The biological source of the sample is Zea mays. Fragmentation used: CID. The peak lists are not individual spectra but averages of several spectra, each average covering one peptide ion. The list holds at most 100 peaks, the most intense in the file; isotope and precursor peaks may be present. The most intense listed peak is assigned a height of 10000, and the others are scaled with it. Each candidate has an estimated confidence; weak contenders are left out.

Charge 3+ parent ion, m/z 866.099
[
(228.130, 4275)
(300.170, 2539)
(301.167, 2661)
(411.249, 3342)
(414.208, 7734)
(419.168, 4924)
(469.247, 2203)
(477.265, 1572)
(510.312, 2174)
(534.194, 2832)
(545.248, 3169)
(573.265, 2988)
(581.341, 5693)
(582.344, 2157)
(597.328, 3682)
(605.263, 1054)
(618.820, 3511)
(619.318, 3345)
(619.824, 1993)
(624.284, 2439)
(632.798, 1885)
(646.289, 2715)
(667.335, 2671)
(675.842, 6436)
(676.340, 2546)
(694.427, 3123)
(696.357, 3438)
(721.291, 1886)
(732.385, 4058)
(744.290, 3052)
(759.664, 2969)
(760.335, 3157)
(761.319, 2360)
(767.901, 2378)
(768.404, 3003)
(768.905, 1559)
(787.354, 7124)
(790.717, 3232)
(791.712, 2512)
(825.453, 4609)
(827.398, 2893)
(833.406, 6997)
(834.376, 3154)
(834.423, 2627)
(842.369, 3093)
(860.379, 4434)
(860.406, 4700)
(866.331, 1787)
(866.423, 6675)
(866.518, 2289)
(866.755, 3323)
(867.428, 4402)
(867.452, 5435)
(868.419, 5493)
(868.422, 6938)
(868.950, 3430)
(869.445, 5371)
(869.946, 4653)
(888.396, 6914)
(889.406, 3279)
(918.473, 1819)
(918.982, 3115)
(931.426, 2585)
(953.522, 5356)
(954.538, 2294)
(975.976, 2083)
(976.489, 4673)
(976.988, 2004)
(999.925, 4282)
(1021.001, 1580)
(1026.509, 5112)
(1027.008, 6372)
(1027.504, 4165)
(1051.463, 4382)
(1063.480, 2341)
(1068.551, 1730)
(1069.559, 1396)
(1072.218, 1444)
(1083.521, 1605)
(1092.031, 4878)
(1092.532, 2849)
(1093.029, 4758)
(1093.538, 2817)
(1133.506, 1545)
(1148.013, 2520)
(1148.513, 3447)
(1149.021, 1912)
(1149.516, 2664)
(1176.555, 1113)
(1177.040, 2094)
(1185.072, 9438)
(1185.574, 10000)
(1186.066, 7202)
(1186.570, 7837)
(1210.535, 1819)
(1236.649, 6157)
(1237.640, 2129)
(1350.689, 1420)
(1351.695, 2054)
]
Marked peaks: 228.130 = b2, 411.249 = y3, 414.208 = b3, 419.168 = int(WMT), 477.265 = y8 2+, 510.312 = y4, 534.194 = int(WMTD), 545.248 = b4, 581.341 = y5, 582.344 = y5 M+1, 618.820 = y11 2+, 619.318 = y11 2+ M+1, 619.824 = y11 2+ M+2, 646.289 = b5, 667.335 = y12-NH3 2+, 675.842 = y12 2+, 676.340 = y12 2+ M+1, 694.427 = y6, 732.385 = y13 2+, 744.290 = b6-NH3, 761.319 = b6, 767.901 = y14 2+, 768.404 = y14 2+ M+1, 768.905 = y14 2+ M+2, 825.453 = y7, 833.406 = y15 2+, 842.369 = b7-H2O, 860.406 = b7, 868.950 = y16 2+, 869.445 = y16 2+ M+1, 869.946 = y16 2+ M+2, 918.473 = y17 2+, 918.982 = y17 2+ M+1, 931.426 = b8, 953.522 = y8, 954.538 = y8 M+1, 975.976 = y18 2+, 976.489 = y18 2+ M+1, 976.988 = y18 2+ M+2, 1026.509 = y19 2+, 1027.008 = y19 2+ M+1, 1027.504 = y19 2+ M+2, 1068.551 = y9, 1069.559 = y9 M+1, 1083.521 = y20-NH3 2+, 1092.031 = y20 2+, 1092.532 = y20 2+ M+1, 1093.029 = y20 2+ M+2, 1093.538 = y20 2+ M+3, 1133.506 = b10, 1176.555 = y21-NH3 2+, 1177.040 = y21-NH3 2+ M+1, 1185.072 = y21 2+, 1185.574 = y21 2+ M+1, 1186.066 = y21 2+ M+2, 1186.570 = y21 2+ M+3, 1236.649 = y11, 1237.640 = y11 M+1, 1350.689 = y12, 1351.695 = y12 M+1
Best candidate: VQWMTDVAMAINPADQMIAVHVR (confidence 0.99)
Molecular formula: C113H182N32O32S3
Explained intensity: 63%